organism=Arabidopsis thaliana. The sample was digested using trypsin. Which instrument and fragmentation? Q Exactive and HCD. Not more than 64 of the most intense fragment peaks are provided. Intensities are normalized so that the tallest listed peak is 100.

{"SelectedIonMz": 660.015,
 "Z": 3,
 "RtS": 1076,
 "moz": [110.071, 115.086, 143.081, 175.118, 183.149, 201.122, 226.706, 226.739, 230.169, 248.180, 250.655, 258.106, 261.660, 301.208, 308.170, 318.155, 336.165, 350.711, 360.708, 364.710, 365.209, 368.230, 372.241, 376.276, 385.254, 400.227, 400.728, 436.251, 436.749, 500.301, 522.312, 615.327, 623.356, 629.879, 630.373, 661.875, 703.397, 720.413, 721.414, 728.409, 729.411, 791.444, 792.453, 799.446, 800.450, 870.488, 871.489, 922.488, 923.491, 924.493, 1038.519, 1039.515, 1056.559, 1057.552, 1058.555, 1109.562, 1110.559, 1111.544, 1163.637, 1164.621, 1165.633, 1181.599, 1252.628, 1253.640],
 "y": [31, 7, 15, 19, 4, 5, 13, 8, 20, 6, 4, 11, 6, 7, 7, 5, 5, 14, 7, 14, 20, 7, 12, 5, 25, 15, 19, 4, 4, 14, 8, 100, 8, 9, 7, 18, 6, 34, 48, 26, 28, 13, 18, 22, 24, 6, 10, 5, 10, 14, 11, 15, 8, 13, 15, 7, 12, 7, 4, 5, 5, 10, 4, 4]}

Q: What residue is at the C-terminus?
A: R (arginine).

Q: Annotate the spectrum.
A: 175.118 -> y1 | 385.254 -> y3 | 522.312 -> y4 | 261.660 -> y4++ | 623.356 -> y5 | 720.413 -> y6 | 360.708 -> y6++ | 791.444 -> y7 | 922.488 -> y8 | 301.208 -> b1 | 372.241 -> b2 | 500.301 -> b3 | 615.327 -> b4 | 728.409 -> b5 | 799.446 -> b6 | 870.488 -> b7 | 1056.559 -> b9 | 368.230 -> y3-NH3 | 924.493 -> b8-NH3 | 1039.515 -> b9-NH3 | 115.086 -> AA-CO internal | 143.081 -> AA internal | 258.106 -> AAD internal | 318.155 -> PTH-H2O internal | 336.165 -> PTH internal | 110.071 -> immonium H | 230.169 -> cleaved tag

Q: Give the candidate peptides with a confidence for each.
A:
1. (tmt)-AAQDIAAADMAPTHPIR - high, 99%